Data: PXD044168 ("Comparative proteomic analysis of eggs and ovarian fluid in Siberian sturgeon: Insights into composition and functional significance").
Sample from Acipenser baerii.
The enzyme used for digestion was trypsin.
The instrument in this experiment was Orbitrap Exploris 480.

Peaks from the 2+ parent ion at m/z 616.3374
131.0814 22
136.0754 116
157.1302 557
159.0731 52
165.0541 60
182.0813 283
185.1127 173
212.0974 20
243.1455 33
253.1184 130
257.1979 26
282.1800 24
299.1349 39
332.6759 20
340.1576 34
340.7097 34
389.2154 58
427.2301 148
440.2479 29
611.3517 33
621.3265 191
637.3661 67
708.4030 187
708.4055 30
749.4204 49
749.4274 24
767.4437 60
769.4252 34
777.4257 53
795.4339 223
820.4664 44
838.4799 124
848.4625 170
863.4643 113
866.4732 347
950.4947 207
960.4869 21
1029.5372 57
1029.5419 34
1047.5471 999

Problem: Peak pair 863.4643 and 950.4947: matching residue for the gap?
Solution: Peak-to-peak difference 87.0304; matches serine (S), residue mass 87.0320.

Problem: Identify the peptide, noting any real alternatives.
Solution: AIPSNKPLASAY, 0.99

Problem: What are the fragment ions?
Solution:
y1 +Y 182.08
y2 +A 253.12
y6 621.33
y7 +K 749.42
y8 +N 863.46
y9 +S 950.49
y10 +P 1047.55
b3 +AIP 282.18
b6 +SNK 611.35
b7 +P 708.40
y10-H2O 1029.54
internal-NK 243.15
internal-PSN 299.13
internal-PSNK 427.23
internal-PLASA 440.25
internal-PSNKPL 637.37
Y immonium 136.08

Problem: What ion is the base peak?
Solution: The m/z 1047.5471 peak is y10, meaning the last 10 residues (PSNKPLASAY), charge 1+.

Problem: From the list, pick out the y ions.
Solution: y1, y2, y6, y7, y8, y9 and y10.

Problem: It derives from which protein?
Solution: Guanylate cyclase (EOD39_8564, A0A662YZ26, Acipenser ruthenus), residues 1961 to 1972; the same sequence is also encoded elsewhere (other genes: 1).